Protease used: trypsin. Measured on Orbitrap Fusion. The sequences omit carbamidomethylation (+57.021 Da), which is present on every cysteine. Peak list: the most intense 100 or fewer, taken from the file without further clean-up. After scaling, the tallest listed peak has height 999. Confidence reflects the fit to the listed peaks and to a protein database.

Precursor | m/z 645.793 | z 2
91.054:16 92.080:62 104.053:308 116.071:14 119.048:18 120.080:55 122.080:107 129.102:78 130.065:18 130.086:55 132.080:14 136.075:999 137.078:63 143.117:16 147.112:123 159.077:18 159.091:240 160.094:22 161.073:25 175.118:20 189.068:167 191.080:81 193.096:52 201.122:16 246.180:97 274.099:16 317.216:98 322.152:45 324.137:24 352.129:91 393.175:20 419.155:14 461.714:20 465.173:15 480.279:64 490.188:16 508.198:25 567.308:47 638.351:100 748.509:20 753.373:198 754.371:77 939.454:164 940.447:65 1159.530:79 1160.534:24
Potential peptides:
1) MGYWDASYAVK | 0.99
Molecular formula: C60H83N13O17S | Intensity explained: 83%
Assignments: 136.075 (immonium Y), 104.053 (immonium M), 159.091 (immonium W), 753.373 (y7), 189.068 (b2), 939.454 (y8), 147.112 (y1), 638.351 (y6), 317.216 (y3), 246.180 (y2), 352.129 (b3), 1159.530 (y10), 129.102 (y1-H2O), 754.371 (y7 isotope), 480.279 (y4), 137.078 (immonium Y isotope), 130.086 (y1-NH3), 567.308 (y5), 161.073 (a2), 1160.534 (y10 isotope), 324.137 (a3), 160.094 (immonium W isotope), 461.714 (y8-NH3(2+)), 393.175 (int ASYA), 159.077 (int AS), 274.099 (int DAS), 465.173 (int YWD)